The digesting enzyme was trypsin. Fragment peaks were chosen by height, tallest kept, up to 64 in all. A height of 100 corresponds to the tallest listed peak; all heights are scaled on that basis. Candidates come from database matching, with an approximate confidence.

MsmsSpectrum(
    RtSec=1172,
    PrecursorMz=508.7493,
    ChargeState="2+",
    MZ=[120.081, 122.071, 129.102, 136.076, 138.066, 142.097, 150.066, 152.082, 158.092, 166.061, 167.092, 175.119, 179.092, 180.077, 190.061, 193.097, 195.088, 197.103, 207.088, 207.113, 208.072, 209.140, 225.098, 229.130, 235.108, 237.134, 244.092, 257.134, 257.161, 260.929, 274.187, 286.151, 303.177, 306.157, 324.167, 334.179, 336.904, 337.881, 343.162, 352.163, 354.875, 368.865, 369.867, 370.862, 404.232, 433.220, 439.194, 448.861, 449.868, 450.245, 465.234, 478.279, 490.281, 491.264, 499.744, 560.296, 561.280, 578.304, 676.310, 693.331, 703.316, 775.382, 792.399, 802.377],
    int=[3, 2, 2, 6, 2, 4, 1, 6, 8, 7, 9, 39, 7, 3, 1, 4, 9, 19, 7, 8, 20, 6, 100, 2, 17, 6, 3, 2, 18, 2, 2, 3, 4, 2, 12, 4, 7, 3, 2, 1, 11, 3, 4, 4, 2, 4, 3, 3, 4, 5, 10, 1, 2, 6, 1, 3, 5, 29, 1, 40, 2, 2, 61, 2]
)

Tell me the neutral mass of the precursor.
Neutral mass: 1015.484 Da; formula: (m/z − 1.00728) × 2.

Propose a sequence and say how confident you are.
SHVDQFGAR (confidence 0.99)

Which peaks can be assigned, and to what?
225.098 b2+, 792.399 y7+, 693.331 y6+, 175.119 y1+, 578.304 y5+, 197.103 a2+, 324.167 b3+, 465.234 y8++, 158.092 y1-NH3+, 207.088 b2-H2O+, 209.140 internal HV-CO, 237.134 internal HV, 561.280 y5-NH3+, 450.245 y4+, 433.220 y4-NH3+, 303.177 y3+, 120.081 F immonium, 244.092 internal DQ, 286.151 y3-NH3+, 439.194 b4+, 306.157 b3-H2O+, 343.162 internal VDQ, 229.130 y2-NH3+, 676.310 y6-NH3+, 499.744 p-H2O++, 352.163 internal HVD

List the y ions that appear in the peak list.
y1, y3, y4, y5, y6, y7 and y8.